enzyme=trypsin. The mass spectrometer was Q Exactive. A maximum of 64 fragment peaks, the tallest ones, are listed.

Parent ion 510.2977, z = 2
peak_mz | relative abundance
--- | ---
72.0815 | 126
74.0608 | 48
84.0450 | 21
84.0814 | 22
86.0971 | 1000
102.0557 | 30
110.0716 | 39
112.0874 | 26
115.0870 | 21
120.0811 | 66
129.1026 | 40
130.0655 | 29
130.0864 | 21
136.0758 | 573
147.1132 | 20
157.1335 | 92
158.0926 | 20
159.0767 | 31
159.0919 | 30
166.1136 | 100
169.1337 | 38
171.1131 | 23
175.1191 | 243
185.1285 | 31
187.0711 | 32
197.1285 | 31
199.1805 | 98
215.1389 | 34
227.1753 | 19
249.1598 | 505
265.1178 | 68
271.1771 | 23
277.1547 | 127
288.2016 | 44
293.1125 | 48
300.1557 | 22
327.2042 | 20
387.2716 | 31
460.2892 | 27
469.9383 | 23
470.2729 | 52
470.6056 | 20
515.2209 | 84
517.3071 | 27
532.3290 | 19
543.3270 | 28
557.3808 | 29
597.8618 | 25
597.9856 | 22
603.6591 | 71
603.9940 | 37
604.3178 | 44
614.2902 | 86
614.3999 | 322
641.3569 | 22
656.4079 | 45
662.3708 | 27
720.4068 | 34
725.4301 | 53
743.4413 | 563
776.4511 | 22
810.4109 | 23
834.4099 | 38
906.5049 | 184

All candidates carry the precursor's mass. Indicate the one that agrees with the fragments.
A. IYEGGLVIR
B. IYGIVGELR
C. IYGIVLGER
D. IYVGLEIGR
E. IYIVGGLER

(A)
Matched fragment ions of the b and y series: 8 for A, 5 for B, 4 for C, 4 for D and 4 for E.

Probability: 0.99
Fragment ions:
imm. L/I: 86.0971
imm. Y: 136.0758
y(7): 743.4413
a(2): 249.1598
y(6): 614.3999
y(1): 175.1191
y(8): 906.5049
b(2): 277.1547
imm. V: 72.0815
internal YE-CO: 265.1178
y(7)-H2O: 725.4301
internal YE: 293.1125
y(2): 288.2016
internal EG: 187.0711
internal EG-CO: 159.0767
y(3): 387.2716
imm. E: 102.0557
y(5): 557.3808
imm. R-NH3: 112.0874
y(2)-NH3: 271.1771
internal GL: 171.1131
imm. E-H2O: 84.0450
y(1)-NH3: 158.0926
internal GGLV: 327.2042
Likely interfering peptide: ARGDDVPVLM(ox)LTAR [z=3] - y(4) 460.2892, b(5) 515.2209, b(6) 614.2902, y(6) 720.4068, b(8) 810.4109